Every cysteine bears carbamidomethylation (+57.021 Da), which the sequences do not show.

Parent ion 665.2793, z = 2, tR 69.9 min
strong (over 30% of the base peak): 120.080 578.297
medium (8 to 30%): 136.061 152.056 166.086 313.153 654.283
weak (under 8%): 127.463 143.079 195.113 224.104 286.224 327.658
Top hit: S[+79.9663]PGNTSQPPAFF (likely) or SPGNTS[+79.9663]QPPAFF (unlikely) or SPGNT[+79.9663]SQPPAFF (unlikely)
The site of the modification is ambiguous.
Source protein: Nuclear receptor corepressor 2 (NCOR2, Q9Y618); Location: 2258-2269; Species: Homo sapiens
Fragment ions (top candidate):
120.08	imm. F
166.09	y1
195.11	int. PP
224.10	b3-H3PO4
313.15	y2
578.30	y5
654.28	b7-H3PO4

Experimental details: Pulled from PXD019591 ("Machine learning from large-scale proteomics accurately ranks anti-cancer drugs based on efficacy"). The sample material stems from Homo sapiens. Proteolysis: trypsin. The mass spectrometer was Q Exactive Plus.